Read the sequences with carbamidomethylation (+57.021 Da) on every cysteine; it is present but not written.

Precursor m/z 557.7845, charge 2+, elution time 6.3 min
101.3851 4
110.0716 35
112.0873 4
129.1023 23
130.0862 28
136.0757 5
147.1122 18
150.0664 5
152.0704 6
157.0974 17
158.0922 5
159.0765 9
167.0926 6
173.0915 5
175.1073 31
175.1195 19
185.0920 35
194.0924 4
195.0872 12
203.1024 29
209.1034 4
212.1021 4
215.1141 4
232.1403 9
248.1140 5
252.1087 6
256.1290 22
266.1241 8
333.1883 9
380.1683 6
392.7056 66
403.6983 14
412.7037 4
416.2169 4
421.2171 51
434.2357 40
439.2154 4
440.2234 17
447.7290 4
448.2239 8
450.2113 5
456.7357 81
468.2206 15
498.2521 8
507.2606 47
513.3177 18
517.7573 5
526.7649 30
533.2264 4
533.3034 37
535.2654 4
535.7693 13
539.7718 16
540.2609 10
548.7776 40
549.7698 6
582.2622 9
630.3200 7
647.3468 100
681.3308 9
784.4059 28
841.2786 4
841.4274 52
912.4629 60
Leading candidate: TTAGHNVTTGR (99%)
Calculated mass: 1113.5527 Da
Explained intensity: 79%
Backbone bonds with an ion: 10 of 10
Residues the ladder does not order: none
Explained peaks: 110.0716 is immonium H, 112.0873 is immonium R-NH3, 158.0922 is y1-NH3, 159.0765 is internal TG, 167.0926 is internal GH-CO, 173.0915 is internal TA, 175.1073 is a2, 175.1195 is y1, 185.0920 is b2-H2O, 195.0872 is internal GH, 203.1024 is b2, 215.1141 is y2-NH3, 232.1403 is y2, 252.1087 is internal HN, 256.1290 is b3-H2O, 266.1241 is internal AGH, 333.1883 is y3, 380.1683 is internal AGHN, 392.7056 is y7 2+, 412.7037 is y8-NH3 2+, 416.2169 is internal NVTT, 421.2171 is y8 2+, 434.2357 is y4, 440.2234 is a5, 447.7290 is y9-H2O 2+, 448.2239 is y9-NH3 2+, 450.2113 is b5-H2O, 456.7357 is y9 2+, 468.2206 is b5, 498.2521 is y10-H2O 2+, 507.2606 is y10 2+, 533.3034 is y5, 548.7776 is parent-H2O 2+, 582.2622 is b6, 630.3200 is y6-NH3, 647.3468 is y6, 681.3308 is b7, 784.4059 is y7, 841.4274 is y8, 912.4629 is y9

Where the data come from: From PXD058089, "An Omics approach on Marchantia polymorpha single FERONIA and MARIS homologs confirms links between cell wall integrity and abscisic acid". Source organism: Marchantia polymorpha. Recorded for this sample: run type: fraction series; material: thallus with rhizoids; pooled conditions: Tak-1, Tak-2, Mpfer-1, Mpmri-1; extract: strong cation exchange fractionation; fraction: SCX fraction 8. The protease here was trypsin. For these measurements the instrument was Q Exactive Plus and fragmentation was done by HCD.